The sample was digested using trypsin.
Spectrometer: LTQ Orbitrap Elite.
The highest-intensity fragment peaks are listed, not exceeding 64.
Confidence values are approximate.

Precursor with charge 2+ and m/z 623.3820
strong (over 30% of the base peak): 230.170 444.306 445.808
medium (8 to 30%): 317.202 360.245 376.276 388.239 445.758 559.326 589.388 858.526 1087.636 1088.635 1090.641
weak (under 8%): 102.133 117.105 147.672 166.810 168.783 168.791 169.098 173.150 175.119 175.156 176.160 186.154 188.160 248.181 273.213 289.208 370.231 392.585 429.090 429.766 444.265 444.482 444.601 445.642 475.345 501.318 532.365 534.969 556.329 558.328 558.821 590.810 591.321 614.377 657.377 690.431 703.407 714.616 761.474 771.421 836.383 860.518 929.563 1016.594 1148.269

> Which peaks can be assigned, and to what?
m/z 230.170: intact tag
m/z 289.208: a1
m/z 317.202: b1
m/z 360.245: a2
m/z 370.231: b2-H2O
m/z 376.276: y1
m/z 388.239: b2
m/z 429.766: y7++
m/z 475.345: y2
m/z 532.365: y3
m/z 556.329: b4
m/z 589.388: y4
m/z 614.377: precursor-H2O++
m/z 657.377: b5
m/z 690.431: y5
m/z 761.474: y6
m/z 771.421: b7
m/z 858.526: y7
m/z 929.563: y8

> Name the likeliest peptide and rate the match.
- (+229.16)-SAPATGGVK(+229.16) (prob. 0.99)

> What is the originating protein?
Histone H3.1 (Q6LED0), residues 29 to 37 (shared; other genes: 4).

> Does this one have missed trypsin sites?
Missed cleavages: none.

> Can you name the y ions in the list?
y1, y2, y3, y4, y5, y6, y7 and y8.

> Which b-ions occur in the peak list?
b1, b2, b4, b5 and b7.